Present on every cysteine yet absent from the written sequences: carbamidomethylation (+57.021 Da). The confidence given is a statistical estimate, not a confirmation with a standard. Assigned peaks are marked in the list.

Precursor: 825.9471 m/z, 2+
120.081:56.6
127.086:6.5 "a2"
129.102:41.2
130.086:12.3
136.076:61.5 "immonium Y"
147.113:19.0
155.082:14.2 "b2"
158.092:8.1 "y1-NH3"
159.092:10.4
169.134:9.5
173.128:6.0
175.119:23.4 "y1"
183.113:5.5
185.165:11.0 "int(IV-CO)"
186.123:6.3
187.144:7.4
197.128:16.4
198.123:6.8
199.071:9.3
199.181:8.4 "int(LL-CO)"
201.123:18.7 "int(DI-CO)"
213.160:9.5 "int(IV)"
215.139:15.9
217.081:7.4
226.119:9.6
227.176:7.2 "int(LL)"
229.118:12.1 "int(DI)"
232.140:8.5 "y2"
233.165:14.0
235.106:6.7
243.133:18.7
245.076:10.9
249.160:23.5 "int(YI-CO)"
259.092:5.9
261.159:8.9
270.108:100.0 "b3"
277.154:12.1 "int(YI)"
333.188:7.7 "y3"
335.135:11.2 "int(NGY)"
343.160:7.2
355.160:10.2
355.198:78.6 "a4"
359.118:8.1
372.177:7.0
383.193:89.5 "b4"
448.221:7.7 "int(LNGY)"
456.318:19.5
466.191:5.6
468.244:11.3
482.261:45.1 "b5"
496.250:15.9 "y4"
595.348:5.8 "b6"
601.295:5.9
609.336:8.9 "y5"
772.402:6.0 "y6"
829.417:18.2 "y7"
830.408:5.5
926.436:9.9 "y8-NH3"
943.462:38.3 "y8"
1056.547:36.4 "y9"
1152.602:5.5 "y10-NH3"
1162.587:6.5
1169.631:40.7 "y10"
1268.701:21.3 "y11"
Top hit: [Delta:H(2)C(2)]-AGDIVLLNGYIYTGR - 90%
PTMs: an acetaldehyde adduct on the N-terminus
Error: +1.2 ppm
Matched intensity: 66%
Bonds covered: 13 of 14
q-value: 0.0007
Neutral mass: 1649.880 Da
Residues the ladder does not order: A1-G2

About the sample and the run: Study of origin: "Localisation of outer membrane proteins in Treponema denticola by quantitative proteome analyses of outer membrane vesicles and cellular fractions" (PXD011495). Derived from Treponema denticola ATCC 35405. Experimental condition: strain: ATCC 35405. Protease: trypsin. What were the spectra measured on? Q Exactive.